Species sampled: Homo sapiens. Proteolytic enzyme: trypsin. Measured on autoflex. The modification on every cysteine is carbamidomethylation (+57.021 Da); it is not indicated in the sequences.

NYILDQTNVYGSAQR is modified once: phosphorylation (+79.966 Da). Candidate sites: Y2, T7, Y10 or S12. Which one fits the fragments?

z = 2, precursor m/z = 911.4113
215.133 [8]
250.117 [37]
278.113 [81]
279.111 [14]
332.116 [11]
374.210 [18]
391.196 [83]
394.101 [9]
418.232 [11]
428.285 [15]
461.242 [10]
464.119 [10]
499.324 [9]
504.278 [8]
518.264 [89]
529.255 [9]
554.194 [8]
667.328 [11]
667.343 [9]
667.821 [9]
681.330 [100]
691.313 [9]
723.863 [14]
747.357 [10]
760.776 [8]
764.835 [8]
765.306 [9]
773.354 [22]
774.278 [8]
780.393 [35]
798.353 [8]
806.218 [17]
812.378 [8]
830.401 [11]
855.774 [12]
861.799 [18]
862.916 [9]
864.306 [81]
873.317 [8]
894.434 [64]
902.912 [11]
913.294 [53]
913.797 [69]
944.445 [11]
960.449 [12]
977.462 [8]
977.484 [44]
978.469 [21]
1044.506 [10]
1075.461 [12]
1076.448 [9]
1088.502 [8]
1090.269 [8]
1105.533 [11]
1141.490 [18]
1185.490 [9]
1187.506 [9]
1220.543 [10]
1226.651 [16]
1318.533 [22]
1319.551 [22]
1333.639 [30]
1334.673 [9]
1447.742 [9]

site: T7 | peptide: NYILDQT(+79.97)NVYGSAQR. When tested against y6 at 681.330, y7 at 780.393 and y8 at 894.434, the placement at T7 holds and the placement at Y10 does not. T7 accounts for b2 at 278.113, b3 at 391.196 and y11 at 1318.533, which Y2 cannot do. Judged by y5 at 518.264, y6 at 681.330 and y8 at 894.434, the fit is to T7 and not to S12.

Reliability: confident
What each peak is:
m/z 374.21: y3
m/z 461.24: y4
m/z 518.26: y5
m/z 681.33: y6
m/z 780.39: y7
m/z 894.43: y8
m/z 1075.46: y9
m/z 1318.53: y11
m/z 278.11: b2
m/z 391.20: b3
m/z 504.28: b4
m/z 747.36: b6
m/z 1141.49: b9
m/z 977.48: y9-H3PO4
m/z 1105.53: y10-H3PO4
m/z 1185.49: y10-H2O
m/z 1220.54: y11-H3PO4
m/z 1333.64: y12-H3PO4
m/z 667.33: y12-H3PO4++
m/z 723.86: y13-H3PO4++
m/z 830.40: b7-H3PO4
m/z 944.45: b8-H3PO4
m/z 250.12: a2